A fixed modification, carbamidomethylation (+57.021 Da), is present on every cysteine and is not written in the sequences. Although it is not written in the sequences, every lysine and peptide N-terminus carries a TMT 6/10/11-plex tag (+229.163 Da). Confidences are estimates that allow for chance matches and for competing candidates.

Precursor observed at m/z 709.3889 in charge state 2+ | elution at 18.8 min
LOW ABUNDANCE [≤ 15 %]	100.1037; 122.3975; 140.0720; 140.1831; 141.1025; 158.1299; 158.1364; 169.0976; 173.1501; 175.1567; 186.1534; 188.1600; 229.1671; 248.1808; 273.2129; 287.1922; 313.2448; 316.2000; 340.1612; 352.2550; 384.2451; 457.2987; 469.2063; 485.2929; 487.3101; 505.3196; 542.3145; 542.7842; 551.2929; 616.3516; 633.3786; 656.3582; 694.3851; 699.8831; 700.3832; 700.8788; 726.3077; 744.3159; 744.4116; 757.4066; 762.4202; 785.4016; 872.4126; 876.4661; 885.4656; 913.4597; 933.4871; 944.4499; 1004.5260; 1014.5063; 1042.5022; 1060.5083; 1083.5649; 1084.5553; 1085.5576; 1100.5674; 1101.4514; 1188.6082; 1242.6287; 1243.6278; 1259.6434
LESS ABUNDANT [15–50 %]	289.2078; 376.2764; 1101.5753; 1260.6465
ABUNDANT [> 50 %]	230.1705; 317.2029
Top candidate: SPAGNEQEK
Confidence: near certain
PTMs: only the fixed ones; Precursor mass error: +1.3 ppm; Cleavages seen: 8 of 8; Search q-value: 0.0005; From protein: CapZ-interacting protein (dub, I3JKG3); Position in protein: 70-78; Taxon: Oreochromis niloticus; Neutral mass: 1416.763 Da; Order not fixed by the main ion series: none
Ion assignments:
- internal PA-CO, 141.10
- internal PA, 169.10
- whole tag, 230.17
- a1, 289.21
- b1, 317.20
- internal PAGN, 340.16
- y1, 376.28
- a3, 457.30
- internal PAGNE, 469.21
- b3, 485.29
- y2-H2O, 487.31
- y2, 505.32
- b4, 542.31
- y8-NH3 2+, 542.78
- y8 2+, 551.29
- y3-NH3, 616.35
- y3, 633.38
- b5, 656.36
- p-H2O 2+, 700.38
- p-NH3 2+, 700.88
- y4-H2O, 744.41
- a6, 757.41
- y4, 762.42
- b6, 785.40
- y5, 876.47
- a7, 885.47
- b7, 913.46
- y6, 933.49
- y7, 1004.53
- a8, 1014.51
- b8, 1042.50
- y8-H2O, 1083.56
- y8-NH3, 1084.56
- y8-NH3 isotope, 1085.56
- y8, 1101.58

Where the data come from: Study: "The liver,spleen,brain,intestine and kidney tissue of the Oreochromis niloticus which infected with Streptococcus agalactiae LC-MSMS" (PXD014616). This one is from Oreochromis niloticus niloticus. Conditions of this sample: fraction: 5. The digesting enzyme was trypsin. Fragmentation: HCD; instrument: Q Exactive.